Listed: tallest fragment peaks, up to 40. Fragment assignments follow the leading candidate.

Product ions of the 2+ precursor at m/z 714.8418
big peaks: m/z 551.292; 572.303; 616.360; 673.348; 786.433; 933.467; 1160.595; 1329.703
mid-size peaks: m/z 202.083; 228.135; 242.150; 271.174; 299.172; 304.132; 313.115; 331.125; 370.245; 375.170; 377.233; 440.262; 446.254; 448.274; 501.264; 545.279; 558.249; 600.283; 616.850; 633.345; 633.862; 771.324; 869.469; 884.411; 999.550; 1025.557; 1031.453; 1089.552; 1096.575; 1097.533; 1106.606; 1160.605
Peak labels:
771.324 → y6+
884.411 → y7+ +I
1031.453 → y8+ +M(ox)
242.150 → b3+ +AVA
299.172 → b4+ +G
545.279 → b6+ +VM(ox)
501.264 → y4-H3PO4+
572.303 → y5-H3PO4+
673.348 → y6-H3PO4+
786.433 → y7-H3PO4+
933.467 → y8-H3PO4+
1089.552 → y10-H3PO4+
1160.595 → y11-H3PO4+
271.174 → a4+
228.135 → int. VAG
304.132 → int. GVM(ox)
375.170 → int. AGVM(ox)
Candidate: AVAGVM(ox)ITAS(ph)HNR(+6) (near certain)
Chemical formula: C49[13C]6H96N19O21PS; Calculated mass: 1427.6688 Da; Explained intensity: 44%; Bond coverage: 5 of 12; Observed mass: 1427.669 Da; Residues whose order the peaks leave open: A1-A3, T8-R13

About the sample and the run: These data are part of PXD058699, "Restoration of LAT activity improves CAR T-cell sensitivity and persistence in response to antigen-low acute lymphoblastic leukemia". The origin of the sample is Homo sapiens. Peptides were generated by digestion with trypsin. Instrument = Q Exactive HF-X. Where isotope peaks gave a fragment's charge, it was converted to its singly charged m/z.